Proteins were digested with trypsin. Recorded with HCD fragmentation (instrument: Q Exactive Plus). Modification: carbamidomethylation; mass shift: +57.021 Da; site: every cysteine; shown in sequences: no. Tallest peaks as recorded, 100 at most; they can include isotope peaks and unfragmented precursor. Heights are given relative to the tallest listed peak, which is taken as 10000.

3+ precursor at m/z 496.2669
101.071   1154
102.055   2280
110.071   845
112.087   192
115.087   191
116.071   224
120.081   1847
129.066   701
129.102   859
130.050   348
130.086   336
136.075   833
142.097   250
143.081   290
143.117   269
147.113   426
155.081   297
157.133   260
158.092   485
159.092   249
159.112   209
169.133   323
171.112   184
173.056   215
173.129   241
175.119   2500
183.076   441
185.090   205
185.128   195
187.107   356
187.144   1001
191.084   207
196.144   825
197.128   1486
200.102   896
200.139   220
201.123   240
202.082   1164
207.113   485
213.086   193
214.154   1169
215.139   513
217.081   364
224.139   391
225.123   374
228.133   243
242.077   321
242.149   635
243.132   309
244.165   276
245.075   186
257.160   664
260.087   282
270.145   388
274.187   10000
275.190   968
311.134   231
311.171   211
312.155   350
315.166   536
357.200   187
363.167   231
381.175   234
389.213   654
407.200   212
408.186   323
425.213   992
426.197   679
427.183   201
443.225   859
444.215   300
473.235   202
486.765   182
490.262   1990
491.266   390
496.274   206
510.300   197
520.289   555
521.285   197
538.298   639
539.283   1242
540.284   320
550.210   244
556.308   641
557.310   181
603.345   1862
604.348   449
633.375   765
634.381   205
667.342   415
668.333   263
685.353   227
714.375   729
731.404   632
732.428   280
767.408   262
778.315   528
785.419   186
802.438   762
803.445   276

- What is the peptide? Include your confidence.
  1) QISNLEAQITDVR - 99%

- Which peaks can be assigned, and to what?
  175.119 y1
274.187 y2
389.213 y3
490.262 y4
603.345 y5
731.404 y6
802.438 y7
242.149 b2
443.225 b4
556.308 b5
685.353 b6
158.092 y1-NH3
257.160 y2-NH3
473.235 y4-NH3
714.375 y6-NH3
357.200 y6-H2O^2+
785.419 y7-NH3
224.139 b2-H2O
225.123 b2-NH3
311.171 b3-H2O
312.155 b3-NH3
425.213 b4-H2O
426.197 b4-NH3
538.298 b5-H2O
539.283 b5-NH3
667.342 b6-H2O
101.071 a1
214.154 a2
173.129 internal-IS-CO
187.144 internal-IT-CO
197.128 internal-IT-H2O
200.102 internal-AQ
200.139 internal-NL-CO
201.123 internal-IS
202.082 internal-SN
215.139 internal-IT
217.081 internal-TD
228.133 internal-NL
243.132 internal-LE
315.166 internal-ISN
102.055 imm. E
112.087 imm. R-NH3
275.190 y2 isotope
491.266 y4 isotope
540.284 b5-NH3 isotope
557.310 b5 isotope
604.348 y5 isotope
803.445 y7 isotope

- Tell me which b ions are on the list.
  b2, b4, b5 and b6.

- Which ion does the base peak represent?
  Ion: y2. m/z: 274.187. Corresponds to the last 2 residues (VR), charge 1+.